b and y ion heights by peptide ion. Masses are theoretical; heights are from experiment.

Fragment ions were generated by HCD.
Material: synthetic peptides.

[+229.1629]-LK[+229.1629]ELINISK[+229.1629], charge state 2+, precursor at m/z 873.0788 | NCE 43
343.254 -> 48 b1 / 376.276 -> 64 y1 / 402.263 -> 6 y5++ / 463.308 -> 67 y2 / 471.823 -> 16 b4++ / 528.365 -> 10 b5++ / 576.392 -> 23 y3 / 585.387 -> 24 b6++
690.435 -> 33 y4 / 700.512 -> 53 b2 / 803.519 -> 20 y5 / 829.555 -> 100 b3 / 916.603 -> 9 y6 / 942.639 -> 57 b4 / 1045.646 -> 7 y7 / 1055.723 -> 23 b5
1169.766 -> 40 b6 / 1282.850 -> 7 b7

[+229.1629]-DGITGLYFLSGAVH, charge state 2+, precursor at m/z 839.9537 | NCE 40
156.077 -> 100 y1 / 255.145 -> 17 y2 / 345.197 -> 9 b1 / 402.219 -> 9 b2 / 470.236 -> 5 y5 / 515.303 -> 16 b3 / 616.350 -> 10 b4 / 673.372 -> 33 b5
786.456 -> 61 b6 / 949.519 -> 48 b7 / 1096.588 -> 23 b8 / 1209.672 -> 5 b9 / 1353.725 -> 3 b11 / 1424.762 -> 3 b12

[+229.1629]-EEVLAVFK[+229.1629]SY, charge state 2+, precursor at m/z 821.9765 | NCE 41
359.213 -> 37 b1 / 488.255 -> 97 b2 / 587.324 -> 76 b3 / 626.371 -> 23 y3 / 687.924 -> 10 b8++ / 700.408 -> 83 b4 / 731.440 -> 3 b9++ / 771.445 -> 100 b5
773.440 -> 36 y4 / 870.513 -> 45 b6 / 872.508 -> 17 y5 / 943.545 -> 22 y6 / 1017.582 -> 14 b7 / 1056.629 -> 14 y7 / 1155.698 -> 6 y8 / 1284.740 -> 5 y9

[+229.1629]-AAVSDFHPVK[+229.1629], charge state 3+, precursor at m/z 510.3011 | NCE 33
286.702 -> 15 y3++ / 301.207 -> 2 b1 / 355.232 -> 4 y4++ / 372.244 -> 4 b2 / 376.276 -> 25 y1 / 428.766 -> 2 y5++ / 471.313 -> 5 b3 / 475.344 -> 13 y2
479.253 -> 13 b7++ / 558.345 -> 3 b4 / 572.397 -> 100 y3 / 673.372 -> 55 b5 / 820.440 -> 45 b6 / 957.499 -> 4 b7

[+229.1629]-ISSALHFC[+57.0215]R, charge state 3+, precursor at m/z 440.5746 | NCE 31
175.119 -> 32 y1 / 310.142 -> 82 y4++ / 335.150 -> 13 y2 / 343.254 -> 13 b1 / 366.684 -> 4 y5++ / 419.753 -> 12 b6++ / 482.218 -> 100 y3 / 517.318 -> 43 b3
588.355 -> 96 b4 / 619.277 -> 65 y4 / 701.440 -> 63 b5 / 732.361 -> 5 y5 / 977.462 -> 5 y8

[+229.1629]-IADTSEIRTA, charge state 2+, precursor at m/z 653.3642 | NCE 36
191.103 -> 16 y2 / 343.254 -> 44 b1 / 347.204 -> 7 y3 / 414.291 -> 19 b2 / 460.288 -> 100 y4 / 529.318 -> 91 b3 / 558.317 -> 50 b8++ / 608.840 -> 16 b9++
630.366 -> 19 b4 / 676.362 -> 10 y6 / 717.398 -> 25 b5 / 777.410 -> 84 y7 / 846.441 -> 100 b6 / 892.437 -> 13 y8 / 959.525 -> 17 b7 / 963.474 -> 40 y9

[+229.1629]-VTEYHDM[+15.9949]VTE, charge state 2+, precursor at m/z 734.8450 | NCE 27
249.108 -> 4 y2 / 329.239 -> 2 b1 / 348.177 -> 1 y3 / 430.229 -> 4 b5++ / 487.743 -> 36 b6++ / 495.212 -> 3 y4 / 559.329 -> 12 b3 / 561.260 -> 100 b7++
610.239 -> 1 y5 / 610.795 -> 75 b8++ / 661.318 -> 30 b9++ / 722.392 -> 12 b4 / 747.298 -> 3 y6 / 859.451 -> 11 b5 / 910.361 -> 3 y7 / 974.478 -> 9 b6
1121.513 -> 1 b7

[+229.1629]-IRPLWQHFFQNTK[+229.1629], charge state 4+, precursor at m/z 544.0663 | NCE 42
239.165 -> 1 y2++ / 250.181 -> 2 b2++ / 343.254 -> 3 b1 / 355.250 -> 2 b4++ / 376.276 -> 37 y1 / 387.568 -> 10 b7+++ / 436.591 -> 3 b8+++ / 448.289 -> 8 b5++
477.323 -> 24 y2 / 512.319 -> 99 b6++ / 580.848 -> 100 b7++ / 591.366 -> 29 y3 / 654.382 -> 15 b8++ / 709.492 -> 1 b4 / 719.425 -> 10 y4 / 727.917 -> 4 b9++
791.946 -> 2 b10++ / 866.493 -> 4 y5 / 895.572 -> 5 b5 / 1023.630 -> 21 b6 / 1160.689 -> 1 b7

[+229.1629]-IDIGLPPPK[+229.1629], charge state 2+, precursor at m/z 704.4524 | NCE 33
334.221 -> 2 y4++ / 343.254 -> 10 b1 / 376.276 -> 6 y1 / 458.281 -> 29 b2 / 473.328 -> 15 y2 / 533.329 -> 2 y8++ / 570.381 -> 22 y3 / 571.365 -> 13 b3
628.387 -> 28 b4 / 667.434 -> 100 y4 / 741.471 -> 61 b5 / 780.518 -> 3 y5 / 837.540 -> 6 y6 / 838.524 -> 6 b6 / 950.624 -> 5 y7 / 1065.651 -> 2 y8

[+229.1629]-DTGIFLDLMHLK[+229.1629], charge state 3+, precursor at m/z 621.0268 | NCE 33
313.713 -> 85 y3++ / 376.276 -> 77 y1 / 379.233 -> 15 y4++ / 435.775 -> 15 y5++ / 489.360 -> 90 y2 / 503.266 -> 14 b3 / 616.350 -> 55 b4 / 626.419 -> 75 y3
686.860 -> 18 b10++ / 743.402 -> 3 b11++ / 757.459 -> 33 y4 / 763.419 -> 44 b5 / 870.543 -> 3 y5 / 876.503 -> 10 b6 / 985.570 -> 12 y6 / 991.530 -> 100 b7
1104.614 -> 38 b8 / 1235.654 -> 32 b9

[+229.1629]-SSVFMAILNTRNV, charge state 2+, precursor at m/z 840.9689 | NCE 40
317.202 -> 32 b1 / 404.234 -> 54 b2 / 489.278 -> 12 y4 / 503.303 -> 42 b3 / 603.321 -> 9 y5 / 650.371 -> 64 b4 / 716.405 -> 9 y6 / 725.408 -> 9 b11++
781.412 -> 57 b5 / 782.429 -> 9 b12++ / 829.489 -> 8 y7 / 852.449 -> 100 b6 / 900.526 -> 14 y8 / 965.533 -> 41 b7 / 1031.567 -> 16 y9 / 1078.617 -> 9 b8
1178.635 -> 21 y10 / 1277.703 -> 14 y11 / 1364.735 -> 12 y12

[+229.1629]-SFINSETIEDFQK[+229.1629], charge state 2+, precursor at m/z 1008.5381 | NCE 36
317.202 -> 13 b1 / 376.276 -> 14 y1 / 464.271 -> 19 b2 / 504.334 -> 8 y2 / 577.355 -> 13 b3 / 651.403 -> 25 y3 / 691.398 -> 10 b4 / 766.430 -> 8 y4
778.430 -> 5 b5 / 895.472 -> 9 y5 / 907.472 -> 10 b6 / 1008.520 -> 100 b7 / 1109.604 -> 6 y7 / 1121.604 -> 4 b8 / 1238.647 -> 3 y8 / 1250.647 -> 4 b9
1325.679 -> 5 y9 / 1365.674 -> 10 b10 / 1439.722 -> 6 y10 / 1512.742 -> 2 b11 / 1552.806 -> 2 y11 / 1640.801 -> 2 b12 / 1699.874 -> 1 y12